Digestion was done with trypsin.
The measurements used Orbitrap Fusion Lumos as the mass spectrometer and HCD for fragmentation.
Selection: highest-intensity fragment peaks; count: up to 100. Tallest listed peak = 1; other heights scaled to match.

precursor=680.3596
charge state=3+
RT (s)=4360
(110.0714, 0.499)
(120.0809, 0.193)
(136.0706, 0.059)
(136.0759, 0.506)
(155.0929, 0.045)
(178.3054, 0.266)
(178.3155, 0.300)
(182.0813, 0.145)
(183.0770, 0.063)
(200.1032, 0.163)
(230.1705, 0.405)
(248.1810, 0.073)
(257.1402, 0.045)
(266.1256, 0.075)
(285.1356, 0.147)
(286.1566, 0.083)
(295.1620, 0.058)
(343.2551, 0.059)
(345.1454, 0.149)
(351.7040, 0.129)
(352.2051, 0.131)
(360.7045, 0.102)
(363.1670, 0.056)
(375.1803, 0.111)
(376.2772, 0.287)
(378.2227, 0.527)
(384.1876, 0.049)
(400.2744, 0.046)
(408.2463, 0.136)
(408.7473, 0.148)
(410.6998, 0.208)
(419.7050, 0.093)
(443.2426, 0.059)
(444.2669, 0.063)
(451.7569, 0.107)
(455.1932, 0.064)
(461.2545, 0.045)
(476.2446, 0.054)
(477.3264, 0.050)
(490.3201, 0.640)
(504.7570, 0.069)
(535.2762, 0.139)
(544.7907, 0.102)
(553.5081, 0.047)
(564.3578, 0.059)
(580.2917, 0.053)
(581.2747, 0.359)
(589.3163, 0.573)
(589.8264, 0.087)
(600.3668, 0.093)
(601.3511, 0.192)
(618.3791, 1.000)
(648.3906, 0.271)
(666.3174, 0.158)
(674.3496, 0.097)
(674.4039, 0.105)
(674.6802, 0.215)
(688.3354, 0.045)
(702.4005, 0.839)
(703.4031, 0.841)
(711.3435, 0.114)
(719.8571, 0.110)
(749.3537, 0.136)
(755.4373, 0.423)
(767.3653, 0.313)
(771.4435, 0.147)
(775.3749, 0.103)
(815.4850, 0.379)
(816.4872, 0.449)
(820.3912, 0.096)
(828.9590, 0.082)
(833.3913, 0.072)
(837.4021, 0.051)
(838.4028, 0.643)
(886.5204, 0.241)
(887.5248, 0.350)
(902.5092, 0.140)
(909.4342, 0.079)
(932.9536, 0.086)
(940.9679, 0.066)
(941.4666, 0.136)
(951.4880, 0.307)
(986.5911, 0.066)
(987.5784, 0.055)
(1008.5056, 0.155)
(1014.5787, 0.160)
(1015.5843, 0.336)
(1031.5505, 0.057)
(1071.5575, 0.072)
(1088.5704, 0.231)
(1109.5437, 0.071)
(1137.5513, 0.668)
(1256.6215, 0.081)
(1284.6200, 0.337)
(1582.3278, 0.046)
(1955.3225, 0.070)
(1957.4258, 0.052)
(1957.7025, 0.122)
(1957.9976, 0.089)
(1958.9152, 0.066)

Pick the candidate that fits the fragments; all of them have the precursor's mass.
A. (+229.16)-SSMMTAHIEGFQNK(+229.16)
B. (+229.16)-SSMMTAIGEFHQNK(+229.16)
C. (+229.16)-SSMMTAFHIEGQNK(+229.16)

Candidate B, (+229.16)-SSMMTAIGEFHQNK(+229.16). Tally of matched b and y ions: 9 for A, 20 for B and 9 for C.

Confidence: 90%
Peak assignments: y(1) at 376.2772; y(2) at 490.3201; y(3) at 618.3791; y(4) at 755.4373; y(4)++ at 378.2227; y(5) at 902.5092; y(5)++ at 451.7569; y(6) at 1031.5505; y(7) at 1088.5704; y(7)++ at 544.7907; b(3) at 535.2762; b(4) at 666.3174; b(5) at 767.3653; b(6) at 838.4028; b(7) at 951.4880; b(8) at 1008.5056; b(9) at 1137.5513; b(10) at 1284.6200; b(11)++ at 711.3435; b(12)++ at 775.3749; y(3)-H2O at 600.3668; y(3)-NH3 at 601.3511; y(5)-NH3++ at 443.2426; b(5)-H2O at 749.3537; b(6)-H2O at 820.3912; a(10) at 1256.6215; prec-H2O+++ at 674.3496; prec-NH3+++ at 674.6802; int(FH-CO) at 257.1402; int(HQ) at 266.1256; int(FH) at 285.1356; imm(H) at 110.0714; imm(F) at 120.0809; intact tag at 230.1705